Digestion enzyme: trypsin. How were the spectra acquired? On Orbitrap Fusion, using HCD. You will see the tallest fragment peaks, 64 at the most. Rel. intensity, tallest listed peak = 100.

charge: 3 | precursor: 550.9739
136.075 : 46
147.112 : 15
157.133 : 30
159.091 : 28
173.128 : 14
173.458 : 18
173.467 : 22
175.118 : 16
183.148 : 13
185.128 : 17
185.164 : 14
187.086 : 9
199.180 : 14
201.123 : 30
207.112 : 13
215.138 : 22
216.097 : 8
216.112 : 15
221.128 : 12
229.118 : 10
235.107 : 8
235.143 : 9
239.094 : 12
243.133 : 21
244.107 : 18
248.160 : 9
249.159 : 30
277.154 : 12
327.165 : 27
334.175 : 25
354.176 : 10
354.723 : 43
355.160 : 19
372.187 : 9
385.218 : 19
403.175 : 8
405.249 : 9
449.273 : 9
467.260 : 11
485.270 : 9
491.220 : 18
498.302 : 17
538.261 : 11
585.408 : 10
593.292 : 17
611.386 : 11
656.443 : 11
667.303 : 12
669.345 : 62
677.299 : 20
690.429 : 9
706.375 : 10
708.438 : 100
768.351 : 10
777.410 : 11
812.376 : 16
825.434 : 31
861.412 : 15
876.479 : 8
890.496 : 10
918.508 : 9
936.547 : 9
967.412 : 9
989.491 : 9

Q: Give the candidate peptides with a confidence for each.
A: QSGVIETDLPILHTK
Confidence in the match: 99%

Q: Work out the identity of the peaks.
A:
| m/z | ion |
|---|---|
| 147.11 | y(1) |
| 248.16 | y(2) |
| 385.22 | y(3) |
| 498.30 | y(4) |
| 611.39 | y(5) |
| 708.44 | y(6) |
| 354.72 | y(6)++ |
| 936.55 | y(8) |
| 216.10 | b(2) |
| 372.19 | b(4) |
| 485.27 | b(5) |
| 690.43 | y(6)-H2O |
| 354.18 | b(4)-H2O |
| 355.16 | b(4)-NH3 |
| 467.26 | b(5)-H2O |
| 812.38 | b(8)-H2O |

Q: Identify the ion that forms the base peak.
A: Peak at m/z 708.438, assigned y(6): the last 6 residues (PILHTK), charge 1+.

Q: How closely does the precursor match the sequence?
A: Theoretical m/z = 550.9736, thus error = +0.6 ppm.

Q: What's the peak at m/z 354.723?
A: m/z 354.723: y(6)++, the last 6 residues (PILHTK), charge 2+.